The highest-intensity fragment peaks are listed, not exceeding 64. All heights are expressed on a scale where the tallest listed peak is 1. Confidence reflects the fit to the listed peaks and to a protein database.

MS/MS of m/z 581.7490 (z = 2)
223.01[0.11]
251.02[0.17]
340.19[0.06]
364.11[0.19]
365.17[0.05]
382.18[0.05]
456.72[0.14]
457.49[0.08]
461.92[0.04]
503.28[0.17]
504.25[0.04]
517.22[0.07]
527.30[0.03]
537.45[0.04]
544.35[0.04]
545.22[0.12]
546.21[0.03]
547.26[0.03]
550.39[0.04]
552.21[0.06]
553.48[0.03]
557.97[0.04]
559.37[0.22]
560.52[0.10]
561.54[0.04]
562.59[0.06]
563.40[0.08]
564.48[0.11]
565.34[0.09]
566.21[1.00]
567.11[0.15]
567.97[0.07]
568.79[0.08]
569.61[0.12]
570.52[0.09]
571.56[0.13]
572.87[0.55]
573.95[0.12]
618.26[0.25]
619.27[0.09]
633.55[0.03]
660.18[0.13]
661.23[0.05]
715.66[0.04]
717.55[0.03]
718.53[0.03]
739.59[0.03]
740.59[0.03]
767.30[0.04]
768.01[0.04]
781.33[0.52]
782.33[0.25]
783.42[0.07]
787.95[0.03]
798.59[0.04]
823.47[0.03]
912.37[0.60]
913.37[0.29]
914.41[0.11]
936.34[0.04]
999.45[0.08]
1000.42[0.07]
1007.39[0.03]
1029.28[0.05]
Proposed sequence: YSMYDYLAH
Conf.: 0.99
Modified residues: none
Theoretical neutral mass: 1161.4801 Da
Error: +2.9 ppm
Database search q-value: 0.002
Source protein: Glucosaminidase domain-containing protein (lytG, R4Z8D7)
Location: 126-134
Precursor neutral mass: 1161.483 Da
Peptide ends: one end was not made by the enzyme
Order taken from the database: none
Interpreted peaks:
ion	m/z
a2	223.01
b2	251.02
y3	340.19
b3-18	364.11
b3-18 M+1	365.17
b3	382.18
y7(2+)	456.72
y4	503.28
y4 M+1	504.25
a4	517.22
b4	545.22
b4 M+1	546.21
parent-18(2+)	572.87
y5	618.26
y5 M+1	619.27
b5	660.18
b5 M+1	661.23
y6	781.33
y6 M+1	782.33
y7	912.37
y7 M+1	913.37
b7	936.34
y8	999.45
b8	1007.39

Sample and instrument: The study covers Streptococcus agalactiae FSL S3-026 and Streptococcus dysgalactiae subsp. equisimilis SK1249. Proteolysis: trypsin. MS2 resolution: low (0.5 m/z tolerance).